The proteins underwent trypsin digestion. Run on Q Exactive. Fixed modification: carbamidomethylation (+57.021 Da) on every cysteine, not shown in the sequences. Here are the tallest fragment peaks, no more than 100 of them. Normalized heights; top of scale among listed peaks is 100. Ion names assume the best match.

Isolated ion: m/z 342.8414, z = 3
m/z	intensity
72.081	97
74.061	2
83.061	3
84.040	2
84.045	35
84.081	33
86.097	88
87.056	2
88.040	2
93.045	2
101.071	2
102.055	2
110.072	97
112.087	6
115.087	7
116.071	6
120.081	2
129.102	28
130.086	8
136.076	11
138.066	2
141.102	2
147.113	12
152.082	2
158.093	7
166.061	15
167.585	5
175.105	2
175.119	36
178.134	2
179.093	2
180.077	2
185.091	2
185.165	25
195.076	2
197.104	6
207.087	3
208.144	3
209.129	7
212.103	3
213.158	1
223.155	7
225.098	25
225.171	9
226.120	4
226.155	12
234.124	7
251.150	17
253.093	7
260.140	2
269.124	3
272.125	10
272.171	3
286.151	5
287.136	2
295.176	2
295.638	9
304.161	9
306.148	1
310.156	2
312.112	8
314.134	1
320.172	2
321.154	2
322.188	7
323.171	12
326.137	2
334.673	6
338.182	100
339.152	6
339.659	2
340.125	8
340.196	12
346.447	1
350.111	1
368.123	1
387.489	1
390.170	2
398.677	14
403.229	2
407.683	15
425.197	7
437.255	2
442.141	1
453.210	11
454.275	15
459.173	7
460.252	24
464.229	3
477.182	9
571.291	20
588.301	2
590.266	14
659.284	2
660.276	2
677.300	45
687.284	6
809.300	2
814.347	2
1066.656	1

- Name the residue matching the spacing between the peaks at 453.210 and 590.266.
  The difference is 137.056, which corresponds to histidine (H), residue mass 137.059.

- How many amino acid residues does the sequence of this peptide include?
  8 residues long.

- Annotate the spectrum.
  [(72.08, "V immonium"), (86.10, "L/I immonium"), (88.04, "D immonium"), (110.07, "H immonium"), (112.09, "R-NH3 immonium"), (136.08, "Y immonium"), (158.09, "y1-NH3"), (175.12, "y1"), (185.17, "a2"), (197.10, "internal-HS-CO"), (207.09, "internal-HS-H2O"), (213.16, "b2"), (223.16, "internal-IH-CO"), (225.10, "internal-HS"), (251.15, "internal-IH"), (253.09, "internal-HD"), (272.13, "y6+++"), (295.64, "y4++"), (320.17, "y2-H2O"), (321.15, "y2-NH3"), (338.18, "y2"), (339.15, "y5++"), (340.13, "internal-SHD"), (398.68, "y6-H2O++"), (407.68, "y6++"), (437.26, "b4"), (453.21, "y3"), (464.23, "y7++"), (477.18, "internal-HSHD"), (590.27, "y4"), (659.28, "y5-H2O"), (660.28, "y5-NH3"), (677.30, "y5"), (814.35, "y6")]

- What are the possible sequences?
  VIHSHDYR (confidence 98%)